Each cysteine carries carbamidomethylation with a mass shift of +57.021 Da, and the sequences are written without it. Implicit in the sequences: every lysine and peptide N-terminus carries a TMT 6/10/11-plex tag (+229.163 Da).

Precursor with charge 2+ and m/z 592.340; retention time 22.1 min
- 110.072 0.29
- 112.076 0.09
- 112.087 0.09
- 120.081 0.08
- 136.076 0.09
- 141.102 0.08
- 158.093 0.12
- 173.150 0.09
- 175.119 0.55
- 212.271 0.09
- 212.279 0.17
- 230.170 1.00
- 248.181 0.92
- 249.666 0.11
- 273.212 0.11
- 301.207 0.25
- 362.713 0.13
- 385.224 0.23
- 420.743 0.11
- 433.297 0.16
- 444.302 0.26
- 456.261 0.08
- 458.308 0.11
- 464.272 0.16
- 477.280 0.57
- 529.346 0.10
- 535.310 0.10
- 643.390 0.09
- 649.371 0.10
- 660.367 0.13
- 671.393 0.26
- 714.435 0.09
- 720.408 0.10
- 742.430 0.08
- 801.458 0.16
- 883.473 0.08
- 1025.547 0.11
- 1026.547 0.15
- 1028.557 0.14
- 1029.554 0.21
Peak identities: 433.297 [y2 +GK], 649.371 [y4 +SE], 720.408 [y5 +A], 883.473 [y6 +Y], 301.207 [b1 +A], 464.272 [b2 +Y], 535.310 [b3 +A], 273.212 [a1], 136.076 [imm. Y], 230.170 [cleaved tag]
Proposed sequence: AYASEGK
Confidence: 0.90
Modifications: only the fixed ones
Chemical formula: C47[13C]8H88N10[15N]2O16
Theoretical neutral mass: 1182.6650 Da
Intensity explained: 27%
Residues the ladder does not order: S4-E5, G6-K7

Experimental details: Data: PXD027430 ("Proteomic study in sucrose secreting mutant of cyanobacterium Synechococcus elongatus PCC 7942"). The sample material stems from Synechococcus elongatus PCC 7942 = FACHB-805. Recorded for this sample: strain: PCC 7942. Digestion was done with trypsin. Acquisition instrument: Q Exactive HF.